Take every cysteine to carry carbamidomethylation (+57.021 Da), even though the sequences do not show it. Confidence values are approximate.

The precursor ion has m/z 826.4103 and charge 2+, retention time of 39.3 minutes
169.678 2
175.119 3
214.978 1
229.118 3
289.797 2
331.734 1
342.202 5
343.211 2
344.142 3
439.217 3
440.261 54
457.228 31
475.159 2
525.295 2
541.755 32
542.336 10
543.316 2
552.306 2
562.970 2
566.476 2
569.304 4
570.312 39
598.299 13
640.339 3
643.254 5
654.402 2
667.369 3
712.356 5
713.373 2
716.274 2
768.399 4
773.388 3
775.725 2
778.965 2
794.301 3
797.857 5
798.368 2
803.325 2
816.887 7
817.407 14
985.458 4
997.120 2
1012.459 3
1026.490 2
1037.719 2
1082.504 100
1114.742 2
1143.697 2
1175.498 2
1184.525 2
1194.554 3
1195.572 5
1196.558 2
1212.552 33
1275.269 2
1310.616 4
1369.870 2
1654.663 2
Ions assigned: y1+ +R 175.119, y3+ +PA 343.211, y4+ +P 440.261, y5+ +E 569.304, y6+ +A 640.339, y7+ +Q 768.399, y9+ +GC 985.458, y10+ +P 1082.504, y10++ 541.755, y11++ +L 598.299, y12+ +D 1310.616, y13++ +L 712.356, b2+ +LD 229.118, b3+ +L 342.202, b4+ +D 457.228, b5+ +L 570.312, b6+ +P 667.369, b11+ 1212.552, b4-H2O+ 439.217, b5-H2O+ 552.306, b11-H2O+ 1194.554, p-H2O++ 817.407, internal DLD 344.142, internal PGCQAE 643.254
Peptide candidates:
1) LDLDLPGCQAEPPAR | confident, 99%
Mass error: +1.5 ppm; Explained intensity: 81%; Precursor neutral mass: 1650.806 Da; Residues the ladder does not order: L1-D2, G7-C8, P13-A14

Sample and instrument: Conditions of this sample: run type: standard. Ion dissociation was performed by HCD. These are synthetic peptides, not a digest.